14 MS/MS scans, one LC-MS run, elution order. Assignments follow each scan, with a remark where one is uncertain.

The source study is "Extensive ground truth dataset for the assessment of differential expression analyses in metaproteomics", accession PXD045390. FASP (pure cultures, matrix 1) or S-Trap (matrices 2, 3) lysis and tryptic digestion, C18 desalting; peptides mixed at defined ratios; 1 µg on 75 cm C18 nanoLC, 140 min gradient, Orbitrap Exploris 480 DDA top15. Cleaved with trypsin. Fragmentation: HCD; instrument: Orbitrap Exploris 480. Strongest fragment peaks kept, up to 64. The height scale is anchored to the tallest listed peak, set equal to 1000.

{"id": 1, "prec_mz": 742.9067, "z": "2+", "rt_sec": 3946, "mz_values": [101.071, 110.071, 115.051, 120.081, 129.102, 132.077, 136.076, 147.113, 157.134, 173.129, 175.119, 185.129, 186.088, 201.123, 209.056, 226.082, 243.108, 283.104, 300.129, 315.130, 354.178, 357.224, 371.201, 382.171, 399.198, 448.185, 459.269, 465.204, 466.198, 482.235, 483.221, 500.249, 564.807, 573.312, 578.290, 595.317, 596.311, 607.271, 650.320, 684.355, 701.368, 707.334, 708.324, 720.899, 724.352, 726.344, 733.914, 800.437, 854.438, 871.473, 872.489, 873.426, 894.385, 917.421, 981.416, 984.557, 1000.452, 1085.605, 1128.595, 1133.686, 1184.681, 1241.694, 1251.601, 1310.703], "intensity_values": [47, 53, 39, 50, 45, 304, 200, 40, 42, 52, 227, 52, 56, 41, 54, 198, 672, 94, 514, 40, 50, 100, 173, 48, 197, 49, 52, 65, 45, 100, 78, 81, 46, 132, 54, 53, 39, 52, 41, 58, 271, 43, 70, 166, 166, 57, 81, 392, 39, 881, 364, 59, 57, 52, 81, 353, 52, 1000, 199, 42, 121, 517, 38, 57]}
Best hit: NQGVTIAVQNGGGLR via the M+1 peak
Certainty: 0.99
Could also be: -
Peak identities: 101.071 imm. Q, 115.051 int(GG), 157.134 int(IA-CO), 173.129 int(VT-CO), 175.119 y1, 185.129 int(IA), 186.088 int(QG), 201.123 int(VT), 226.082 b2-NH3, 243.108 b2, 283.104 b3-NH3, 300.129 b3, 371.201 a4, 382.171 b4-NH3, 399.198 b4, 459.269 y5, 482.235 b5-H2O, 483.221 b5-NH3, 500.249 b5, 573.312 y6, 595.317 b6-H2O, 701.368 y7, 800.437 y8, 871.473 y9, 984.557 y10, 1085.605 y11, 1184.681 y12, 1241.694 y13

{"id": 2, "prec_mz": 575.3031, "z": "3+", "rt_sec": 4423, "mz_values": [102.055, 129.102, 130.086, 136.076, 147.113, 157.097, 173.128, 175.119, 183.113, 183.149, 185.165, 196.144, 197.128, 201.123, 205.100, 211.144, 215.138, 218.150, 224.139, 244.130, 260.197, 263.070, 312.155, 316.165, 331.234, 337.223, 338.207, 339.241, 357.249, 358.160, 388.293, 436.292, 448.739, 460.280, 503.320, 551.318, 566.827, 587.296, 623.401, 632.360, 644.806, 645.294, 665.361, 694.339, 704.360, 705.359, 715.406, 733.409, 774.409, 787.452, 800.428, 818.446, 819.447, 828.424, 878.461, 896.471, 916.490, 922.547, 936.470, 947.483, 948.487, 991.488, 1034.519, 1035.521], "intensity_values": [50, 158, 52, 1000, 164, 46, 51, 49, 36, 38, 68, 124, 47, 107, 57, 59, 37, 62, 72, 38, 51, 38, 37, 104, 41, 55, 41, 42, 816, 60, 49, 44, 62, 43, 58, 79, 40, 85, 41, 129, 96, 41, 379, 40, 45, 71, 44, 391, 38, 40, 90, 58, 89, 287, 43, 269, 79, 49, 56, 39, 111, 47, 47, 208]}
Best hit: unidentified

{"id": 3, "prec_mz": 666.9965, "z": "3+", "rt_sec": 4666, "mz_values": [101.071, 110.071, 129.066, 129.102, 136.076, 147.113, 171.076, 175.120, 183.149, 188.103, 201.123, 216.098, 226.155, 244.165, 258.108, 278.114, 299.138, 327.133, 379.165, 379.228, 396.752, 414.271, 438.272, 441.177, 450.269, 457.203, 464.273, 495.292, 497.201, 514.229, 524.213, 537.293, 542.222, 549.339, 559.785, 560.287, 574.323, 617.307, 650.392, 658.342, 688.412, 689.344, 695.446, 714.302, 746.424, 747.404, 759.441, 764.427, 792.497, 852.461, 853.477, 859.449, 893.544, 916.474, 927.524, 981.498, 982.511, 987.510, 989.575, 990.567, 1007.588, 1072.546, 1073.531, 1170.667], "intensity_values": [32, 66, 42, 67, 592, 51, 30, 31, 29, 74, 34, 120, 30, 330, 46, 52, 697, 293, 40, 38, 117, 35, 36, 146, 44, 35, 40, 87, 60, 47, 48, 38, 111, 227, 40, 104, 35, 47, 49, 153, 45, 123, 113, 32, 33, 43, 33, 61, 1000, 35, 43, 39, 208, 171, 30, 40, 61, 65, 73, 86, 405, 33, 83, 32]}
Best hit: GAEQAAADINAAGGIN[Deamidated]GEQIK
Certainty: 0.90
Could also be: -
Peak identities: 101.071 a2, 129.066 b2, 129.102 y1-H2O, 147.113 y1, 258.108 b3, 457.203 b5, 574.323 y5, 689.344 y6, 714.302 b8, 859.449 y8, 916.474 y9, 987.510 y10

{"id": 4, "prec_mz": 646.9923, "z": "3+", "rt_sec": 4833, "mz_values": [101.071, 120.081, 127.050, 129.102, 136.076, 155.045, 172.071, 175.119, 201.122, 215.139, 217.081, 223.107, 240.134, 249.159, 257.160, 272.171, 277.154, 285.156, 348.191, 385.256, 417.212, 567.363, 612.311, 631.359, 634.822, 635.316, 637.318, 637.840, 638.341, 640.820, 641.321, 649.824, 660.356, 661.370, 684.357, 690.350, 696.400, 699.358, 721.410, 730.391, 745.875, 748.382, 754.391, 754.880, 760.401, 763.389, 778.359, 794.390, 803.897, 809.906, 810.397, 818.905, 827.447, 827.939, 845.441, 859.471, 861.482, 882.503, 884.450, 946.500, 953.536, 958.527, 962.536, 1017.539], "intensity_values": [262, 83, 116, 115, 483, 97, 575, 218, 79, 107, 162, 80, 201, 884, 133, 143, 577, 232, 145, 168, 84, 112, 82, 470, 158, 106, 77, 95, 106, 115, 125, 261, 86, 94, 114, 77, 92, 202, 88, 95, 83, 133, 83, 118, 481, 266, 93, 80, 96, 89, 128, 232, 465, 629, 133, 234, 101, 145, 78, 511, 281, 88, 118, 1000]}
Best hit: GNIEQVGSPLELYSRPR and an aluminium ion in place of three protons (+23.958 Da), position not fixed by the fragments
Certainty: 0.40
Could also be: -
Peak identities: 101.071 imm. Q, 136.076 imm. Y, 155.045 b2-NH3, 172.071 b2, 175.119 y1, 257.160 a3, 272.171 y2, 285.156 b3, 612.311 y10-H2O++, 640.820 y11-H2O++, 641.321 b6, 649.824 y11++, 660.356 y5-H2O, 690.350 y12-H2O++, 699.358 y12++, 754.880 y13-NH3++, 763.389 y13++, 818.905 y14-H2O++, 884.450 y15++

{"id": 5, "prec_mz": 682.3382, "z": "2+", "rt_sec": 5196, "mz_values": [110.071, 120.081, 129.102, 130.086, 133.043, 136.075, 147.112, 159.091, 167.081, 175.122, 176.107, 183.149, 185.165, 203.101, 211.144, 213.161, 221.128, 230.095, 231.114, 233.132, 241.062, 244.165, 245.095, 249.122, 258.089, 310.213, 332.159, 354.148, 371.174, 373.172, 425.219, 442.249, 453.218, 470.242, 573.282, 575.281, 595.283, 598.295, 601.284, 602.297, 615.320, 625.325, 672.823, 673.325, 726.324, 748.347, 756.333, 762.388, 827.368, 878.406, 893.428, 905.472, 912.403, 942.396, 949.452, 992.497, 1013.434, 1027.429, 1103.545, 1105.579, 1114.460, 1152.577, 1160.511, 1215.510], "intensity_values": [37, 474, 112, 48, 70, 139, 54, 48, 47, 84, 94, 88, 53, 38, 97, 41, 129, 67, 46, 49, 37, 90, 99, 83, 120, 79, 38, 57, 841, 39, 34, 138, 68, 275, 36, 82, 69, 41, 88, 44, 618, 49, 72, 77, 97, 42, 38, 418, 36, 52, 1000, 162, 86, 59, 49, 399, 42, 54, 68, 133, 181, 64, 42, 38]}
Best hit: C[Carbamidomethyl]PLVMFPASGGAR via the M+1 peak
Certainty: 0.99
Could also be: -
Peak identities: 120.081 imm. F, 133.043 a1, 175.122 y1, 183.149 int(PL-CO), 185.165 int(LV-CO), 211.144 int(PL), 213.161 int(LV), 230.095 a2, 231.114 int(VM), 258.089 b2, 310.213 int(PLV), 371.174 b3, 442.249 a4, 470.242 b4, 598.295 y7-NH3, 601.284 b5, 615.320 y7, 673.325 precursor-NH3++, 748.347 b6, 762.388 y8, 893.428 y9, 992.497 y10, 1105.579 y11

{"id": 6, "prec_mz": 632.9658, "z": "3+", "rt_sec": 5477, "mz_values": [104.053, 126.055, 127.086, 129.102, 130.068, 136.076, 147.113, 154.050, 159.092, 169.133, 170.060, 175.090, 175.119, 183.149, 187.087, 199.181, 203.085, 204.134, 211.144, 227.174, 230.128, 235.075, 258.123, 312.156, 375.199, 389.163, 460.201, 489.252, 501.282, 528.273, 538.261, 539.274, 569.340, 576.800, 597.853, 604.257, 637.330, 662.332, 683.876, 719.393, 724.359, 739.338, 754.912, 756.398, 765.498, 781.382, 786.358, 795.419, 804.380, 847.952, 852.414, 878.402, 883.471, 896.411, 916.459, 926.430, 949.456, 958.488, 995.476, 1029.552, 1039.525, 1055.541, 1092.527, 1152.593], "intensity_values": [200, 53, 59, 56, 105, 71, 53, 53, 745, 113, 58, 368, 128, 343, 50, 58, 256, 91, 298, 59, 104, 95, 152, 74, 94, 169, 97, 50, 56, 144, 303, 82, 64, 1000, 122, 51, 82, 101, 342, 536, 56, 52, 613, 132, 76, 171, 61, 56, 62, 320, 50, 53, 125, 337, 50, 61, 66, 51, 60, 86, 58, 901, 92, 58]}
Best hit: AMIQC[Carbamidomethyl]ISPVDGSVYAER via the M+1 peak
Certainty: 0.90
Could also be: -
Peak identities: 104.053 imm. M, 136.076 imm. Y, 175.090 a2, 175.119 y1, 203.085 b2, 312.156 int(PVD), 375.199 y3, 538.261 y4, 604.257 b5, 637.330 y5, 724.359 y6, 781.382 y7, 786.358 b7-H2O, 804.380 b7, 878.402 y8-H2O, 896.411 y8, 995.476 y9, 1092.527 y10

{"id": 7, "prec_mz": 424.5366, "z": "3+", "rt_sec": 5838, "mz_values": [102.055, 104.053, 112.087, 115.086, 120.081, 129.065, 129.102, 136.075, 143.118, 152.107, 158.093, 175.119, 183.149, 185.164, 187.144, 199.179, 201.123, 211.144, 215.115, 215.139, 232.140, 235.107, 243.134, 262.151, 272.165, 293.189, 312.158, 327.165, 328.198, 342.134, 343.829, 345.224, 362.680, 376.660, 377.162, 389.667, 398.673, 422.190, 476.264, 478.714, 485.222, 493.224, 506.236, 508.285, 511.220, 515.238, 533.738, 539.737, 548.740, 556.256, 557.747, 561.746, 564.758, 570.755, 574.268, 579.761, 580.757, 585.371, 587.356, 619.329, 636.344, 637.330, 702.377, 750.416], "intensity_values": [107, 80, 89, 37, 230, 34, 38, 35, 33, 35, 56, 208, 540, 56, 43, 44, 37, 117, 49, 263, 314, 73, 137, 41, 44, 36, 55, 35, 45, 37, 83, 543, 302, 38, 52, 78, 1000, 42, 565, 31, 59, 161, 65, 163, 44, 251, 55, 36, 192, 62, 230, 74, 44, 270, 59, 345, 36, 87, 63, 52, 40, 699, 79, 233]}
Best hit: LESVTLDMLGR, carrying a calcium ion in place of two protons (+37.947 Da) at an undetermined site
Certainty: 0.90
Could also be: -
Peak identities: 102.055 imm. E, 104.053 imm. M, 112.087 imm. R-NH3, 158.093 y1-NH3, 175.119 y1, 215.115 y2-NH3, 215.139 a2, 232.140 y2, 243.134 b2, 312.158 b3-H2O, 328.198 y3-NH3, 343.829 y9+++, 345.224 y3, 422.190 y7++, 476.264 y4, 506.236 y9-H2O++, 515.238 y9++, 570.755 y10-H2O++, 579.761 y10++

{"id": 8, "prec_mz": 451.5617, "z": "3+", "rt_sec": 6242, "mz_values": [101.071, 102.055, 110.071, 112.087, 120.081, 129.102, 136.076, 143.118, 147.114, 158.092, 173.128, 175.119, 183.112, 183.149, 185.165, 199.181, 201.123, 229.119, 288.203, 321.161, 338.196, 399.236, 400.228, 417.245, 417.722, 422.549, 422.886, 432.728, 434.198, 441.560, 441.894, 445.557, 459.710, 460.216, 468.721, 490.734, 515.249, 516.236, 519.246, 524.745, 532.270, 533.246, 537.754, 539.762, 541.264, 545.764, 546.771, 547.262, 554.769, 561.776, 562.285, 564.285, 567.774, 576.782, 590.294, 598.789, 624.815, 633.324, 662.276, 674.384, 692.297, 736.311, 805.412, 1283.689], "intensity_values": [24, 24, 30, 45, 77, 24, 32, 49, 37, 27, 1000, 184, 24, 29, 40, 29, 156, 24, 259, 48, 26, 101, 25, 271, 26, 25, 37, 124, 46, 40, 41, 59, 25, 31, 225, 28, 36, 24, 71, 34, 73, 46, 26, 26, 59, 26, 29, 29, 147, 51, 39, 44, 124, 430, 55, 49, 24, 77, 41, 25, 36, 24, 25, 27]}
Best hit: SLATLPSLDELR and a calcium ion in place of two protons (+37.947 Da), position not fixed by the fragments
Certainty: 0.90
Could also be: -
Peak identities: 102.055 imm. E, 112.087 imm. R-NH3, 158.092 y1-NH3, 173.128 a2, 175.119 y1, 183.112 b2-H2O, 201.123 b2, 288.203 y2, 399.236 y3-H2O, 417.245 y3, 422.549 y11+++, 422.886 y11+++ isotope, 434.198 y7++, 445.557 precursor-H2O+++, 541.264 y9++, 567.774 y10-H2O++, 576.782 y10++, 624.815 y11-NH3++, 633.324 y11++

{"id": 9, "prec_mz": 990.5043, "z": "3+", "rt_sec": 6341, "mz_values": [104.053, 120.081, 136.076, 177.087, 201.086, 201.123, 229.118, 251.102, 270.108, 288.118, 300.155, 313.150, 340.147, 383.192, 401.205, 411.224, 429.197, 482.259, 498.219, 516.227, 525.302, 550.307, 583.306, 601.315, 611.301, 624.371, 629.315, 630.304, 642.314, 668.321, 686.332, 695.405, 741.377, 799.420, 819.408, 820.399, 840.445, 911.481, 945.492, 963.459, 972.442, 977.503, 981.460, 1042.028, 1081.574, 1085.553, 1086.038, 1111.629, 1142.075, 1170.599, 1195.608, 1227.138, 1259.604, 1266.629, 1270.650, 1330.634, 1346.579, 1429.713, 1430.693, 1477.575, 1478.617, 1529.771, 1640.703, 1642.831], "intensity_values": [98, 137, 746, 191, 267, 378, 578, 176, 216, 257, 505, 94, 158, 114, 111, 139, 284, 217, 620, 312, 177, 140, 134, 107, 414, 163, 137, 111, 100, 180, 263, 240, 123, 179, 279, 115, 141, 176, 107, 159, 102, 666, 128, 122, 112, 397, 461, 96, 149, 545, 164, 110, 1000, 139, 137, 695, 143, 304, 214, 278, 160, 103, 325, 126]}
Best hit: DIAESIGLSEPSGALVVAPQAGSPGDKAGM[Oxidation]K via the M+1 peak
Certainty: 0.99
Could also be: -
Peak identities: 104.053 imm. M, 201.086 int(AE), 201.123 a2, 229.118 b2, 270.108 int(PGD), 288.118 int(AES), 300.155 b3, 313.150 int(PSGA), 401.205 y8-H2O++, 429.197 b4, 498.219 b5-H2O, 516.227 b5, 525.302 int(PSGALV), 550.307 y5, 601.315 a6, 611.301 b6-H2O, 629.315 b6, 630.304 y13++, 668.321 b7-H2O, 686.332 b7, 799.420 b8, 819.408 y8, 963.459 y10, 977.503 y21++, 1042.028 y22++, 1085.553 y23++, 1142.075 y24++, 1170.599 y25++, 1195.608 y13-CH4SO, 1227.138 y26++, 1259.604 y13, 1270.650 y27++, 1330.634 y14, 1429.713 y15

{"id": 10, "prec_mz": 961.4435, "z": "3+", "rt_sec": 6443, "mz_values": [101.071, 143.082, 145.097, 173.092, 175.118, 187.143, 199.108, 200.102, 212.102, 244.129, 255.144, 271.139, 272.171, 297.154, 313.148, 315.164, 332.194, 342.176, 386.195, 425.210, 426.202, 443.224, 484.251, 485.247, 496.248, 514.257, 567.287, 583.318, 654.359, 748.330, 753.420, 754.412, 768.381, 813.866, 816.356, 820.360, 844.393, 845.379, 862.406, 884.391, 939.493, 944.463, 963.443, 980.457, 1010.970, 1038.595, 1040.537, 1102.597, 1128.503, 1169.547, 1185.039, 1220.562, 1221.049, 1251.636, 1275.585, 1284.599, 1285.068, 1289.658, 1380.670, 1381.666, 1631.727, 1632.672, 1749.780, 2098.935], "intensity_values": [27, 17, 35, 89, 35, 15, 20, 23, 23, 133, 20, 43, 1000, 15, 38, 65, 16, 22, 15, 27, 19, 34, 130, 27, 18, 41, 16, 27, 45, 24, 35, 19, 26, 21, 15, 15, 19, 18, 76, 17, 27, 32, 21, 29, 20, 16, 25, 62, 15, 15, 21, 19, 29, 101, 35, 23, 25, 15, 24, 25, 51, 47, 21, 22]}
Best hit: not identified

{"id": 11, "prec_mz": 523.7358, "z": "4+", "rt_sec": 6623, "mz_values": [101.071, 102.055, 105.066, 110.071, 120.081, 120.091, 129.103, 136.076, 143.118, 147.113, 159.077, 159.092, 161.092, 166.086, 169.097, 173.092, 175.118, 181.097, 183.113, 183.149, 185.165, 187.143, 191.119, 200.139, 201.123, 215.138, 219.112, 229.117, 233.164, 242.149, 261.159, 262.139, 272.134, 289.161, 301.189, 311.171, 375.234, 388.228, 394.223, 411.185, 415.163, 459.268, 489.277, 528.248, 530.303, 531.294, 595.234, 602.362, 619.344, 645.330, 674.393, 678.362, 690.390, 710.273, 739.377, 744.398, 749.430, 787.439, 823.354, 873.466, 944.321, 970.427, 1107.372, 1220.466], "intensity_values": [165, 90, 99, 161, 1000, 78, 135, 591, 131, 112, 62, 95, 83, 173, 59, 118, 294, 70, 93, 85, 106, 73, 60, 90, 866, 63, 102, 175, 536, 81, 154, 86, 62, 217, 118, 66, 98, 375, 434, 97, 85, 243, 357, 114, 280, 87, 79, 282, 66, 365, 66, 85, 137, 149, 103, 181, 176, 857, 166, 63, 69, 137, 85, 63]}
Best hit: DIGSGPYDDYLQVDAAVNR, carrying an aluminium ion in place of three protons (+23.958 Da) at an undetermined site
Certainty: 0.90
Could also be: -
Peak identities: 101.071 imm. Q, 136.076 imm. Y, 175.118 y1, 201.123 a2, 229.117 b2, 242.149 int(AAV), 272.134 y2-NH3, 289.161 y2, 388.228 y3, 459.268 y4, 530.303 y5, 645.330 y6, 744.398 y7, 823.354 y14-NH3++, 944.321 b9, 1107.372 b10, 1220.466 b11

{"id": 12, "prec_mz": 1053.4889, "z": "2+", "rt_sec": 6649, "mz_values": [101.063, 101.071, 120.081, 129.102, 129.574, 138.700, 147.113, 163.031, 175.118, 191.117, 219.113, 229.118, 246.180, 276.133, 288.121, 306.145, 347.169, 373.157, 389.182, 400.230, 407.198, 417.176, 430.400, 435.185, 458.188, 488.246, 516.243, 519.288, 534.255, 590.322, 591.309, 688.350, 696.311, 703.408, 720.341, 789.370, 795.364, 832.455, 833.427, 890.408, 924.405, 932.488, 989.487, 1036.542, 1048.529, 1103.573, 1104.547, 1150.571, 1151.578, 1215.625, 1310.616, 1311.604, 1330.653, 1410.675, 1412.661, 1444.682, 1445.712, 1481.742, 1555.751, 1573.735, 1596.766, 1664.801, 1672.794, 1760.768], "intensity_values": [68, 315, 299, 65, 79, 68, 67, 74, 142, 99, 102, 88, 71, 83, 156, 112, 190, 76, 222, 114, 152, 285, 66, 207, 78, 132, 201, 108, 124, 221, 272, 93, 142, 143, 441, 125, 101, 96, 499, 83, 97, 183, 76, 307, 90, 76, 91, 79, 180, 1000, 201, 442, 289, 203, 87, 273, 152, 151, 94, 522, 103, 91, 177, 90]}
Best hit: AFQYDAVC[Carbamidomethyl]N[Deamidated]GFEIASGSIR
Certainty: 0.98
Could also be: -
Peak identities: 101.071 imm. Q, 120.081 imm. F, 175.118 y1, 191.117 a2, 219.113 b2, 347.169 b3, 519.288 y5, 590.322 y6, 696.311 b6, 703.408 y7, 795.364 b7, 832.455 y8, 1036.542 y10, 1151.578 y11, 1311.604 y12, 1410.675 y13

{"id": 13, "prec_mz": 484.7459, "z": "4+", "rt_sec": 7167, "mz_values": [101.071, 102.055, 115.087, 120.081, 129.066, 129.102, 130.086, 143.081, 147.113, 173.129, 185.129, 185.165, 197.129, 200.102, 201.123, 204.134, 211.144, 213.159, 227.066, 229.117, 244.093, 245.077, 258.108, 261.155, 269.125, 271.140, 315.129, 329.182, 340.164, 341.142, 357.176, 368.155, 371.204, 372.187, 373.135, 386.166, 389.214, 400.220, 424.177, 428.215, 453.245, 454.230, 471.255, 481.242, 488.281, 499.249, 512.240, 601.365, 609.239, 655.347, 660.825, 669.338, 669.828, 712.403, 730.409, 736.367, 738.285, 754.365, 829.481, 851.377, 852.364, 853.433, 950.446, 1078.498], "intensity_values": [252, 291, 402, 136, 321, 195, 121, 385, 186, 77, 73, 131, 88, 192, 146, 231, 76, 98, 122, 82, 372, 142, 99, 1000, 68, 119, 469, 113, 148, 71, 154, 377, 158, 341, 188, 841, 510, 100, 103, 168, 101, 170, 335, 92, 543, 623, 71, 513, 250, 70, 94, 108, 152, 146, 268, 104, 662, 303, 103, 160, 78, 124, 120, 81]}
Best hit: AAGADIVGAEDLVEIVQGGK with an aluminium ion in place of three protons (+23.958 Da); the site is not settled
Certainty: 0.90
Could also be: -
Peak identities: 101.071 imm. Q, 102.055 imm. E, 115.087 a2, 129.066 int(AG), 129.102 y1-H2O, 130.086 y1-NH3, 143.081 b2, 147.113 y1, 185.165 int(IV-CO), 200.102 b3, 201.123 int(DI-CO), 204.134 y2, 213.159 int(IV), 227.066 int(ED-H2O), 229.117 int(DI), 244.093 int(GAD), 245.077 int(ED), 258.108 int(GAE), 261.155 y3, 271.140 b4, 315.129 int(AGAD), 357.176 int(GADI), 368.155 b5-H2O, 371.204 y4-H2O, 372.187 y4-NH3, 373.135 int(GAED), 386.166 b5, 389.214 y4, 471.255 y5-NH3, 481.242 b6-H2O, 488.281 y5, 499.249 b6, 601.365 y6, 660.825 y13-H2O++, 669.828 y13++, 754.365 y7, 853.433 y8

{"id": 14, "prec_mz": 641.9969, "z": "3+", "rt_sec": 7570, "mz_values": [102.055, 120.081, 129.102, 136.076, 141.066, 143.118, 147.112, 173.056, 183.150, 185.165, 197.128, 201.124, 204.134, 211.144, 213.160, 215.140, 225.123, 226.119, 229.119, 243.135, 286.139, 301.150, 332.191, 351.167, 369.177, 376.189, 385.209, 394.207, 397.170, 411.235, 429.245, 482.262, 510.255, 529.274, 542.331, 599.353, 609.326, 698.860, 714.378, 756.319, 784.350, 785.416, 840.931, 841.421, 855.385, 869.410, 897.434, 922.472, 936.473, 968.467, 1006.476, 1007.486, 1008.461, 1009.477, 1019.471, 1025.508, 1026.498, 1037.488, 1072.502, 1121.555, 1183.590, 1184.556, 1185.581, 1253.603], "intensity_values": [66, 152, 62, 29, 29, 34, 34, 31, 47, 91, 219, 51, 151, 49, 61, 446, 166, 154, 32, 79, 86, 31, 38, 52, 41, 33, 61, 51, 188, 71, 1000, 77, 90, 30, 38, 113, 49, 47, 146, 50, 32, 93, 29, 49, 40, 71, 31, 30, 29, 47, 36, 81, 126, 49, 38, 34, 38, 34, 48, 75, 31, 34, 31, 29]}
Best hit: ELGDIVLFDIADGIPQGK and an aluminium ion in place of three protons (+23.958 Da), position not fixed by the fragments
Certainty: 0.90
Could also be: -
Peak identities: 102.055 a1, 120.081 imm. F, 129.102 y1-H2O, 147.112 y1, 173.056 int(GD), 183.150 int(IP-CO), 185.165 int(IV-CO), 201.124 int(DI-CO), 204.134 y2, 211.144 int(IP), 213.160 int(IV), 215.140 a2, 225.123 b2-H2O, 226.119 int(PQ), 229.119 int(DI), 243.135 b2, 286.139 int(LGD), 332.191 y3, 385.209 int(GDIV), 397.170 b4-H2O, 411.235 y4-H2O, 429.245 y4, 510.255 b5-H2O, 542.331 y5, 599.353 y6, 609.326 b6-H2O, 698.860 y13++, 714.378 y7, 785.416 y8, 841.421 y16++, 1008.461 b9-H2O, 1019.471 y10-H2O, 1037.488 y10, 1121.555 b10-H2O, 1184.556 y11